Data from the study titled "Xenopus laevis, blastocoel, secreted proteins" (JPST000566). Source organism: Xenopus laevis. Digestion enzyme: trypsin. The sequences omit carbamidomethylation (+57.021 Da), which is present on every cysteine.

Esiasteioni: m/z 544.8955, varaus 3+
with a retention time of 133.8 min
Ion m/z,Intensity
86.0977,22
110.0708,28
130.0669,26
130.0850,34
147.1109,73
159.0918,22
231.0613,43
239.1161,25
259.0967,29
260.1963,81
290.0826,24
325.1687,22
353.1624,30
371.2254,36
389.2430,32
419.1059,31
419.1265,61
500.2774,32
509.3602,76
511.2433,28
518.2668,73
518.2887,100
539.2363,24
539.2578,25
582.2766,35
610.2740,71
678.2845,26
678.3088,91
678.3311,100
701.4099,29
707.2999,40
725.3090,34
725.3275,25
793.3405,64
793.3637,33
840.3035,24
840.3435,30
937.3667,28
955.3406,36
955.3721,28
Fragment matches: 86.0977 imm. L/I; 110.0708 imm. H; 130.0850 y1-NH3+; 147.1109 y1+; 159.0918 imm. W; 231.0613 internal DD; 239.1161 internal TH; 259.0967 internal EE; 260.1963 y2+; 290.0826 internal CE; 353.1624 b4+; 371.2254 y3-H2O+; 389.2430 y3+; 419.1265 internal CEE; 500.2774 y4-H2O+; 511.2433 a5+; 518.2887 y4+; 539.2363 b5+; 582.2766 a6+; 610.2740 b6+; 678.3088 y5+; 707.2999 b7-H2O+; 725.3090 b7+; 793.3405 y6+; 840.3435 b8+; 937.3667 b9-H2O+; 955.3406 b9+
Best hit: GGTHWADDDCEEIK
Confidence: secure, 99%
Modifications: only the fixed ones
Molecular formula: C67H97N19O27S
Calculated mass: 1631.6522 Da
Error: +7.6 ppm
Explained intensity: 69%
Bond coverage: 10 of 13
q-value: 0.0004
Precursor neutral mass: 1631.665 Da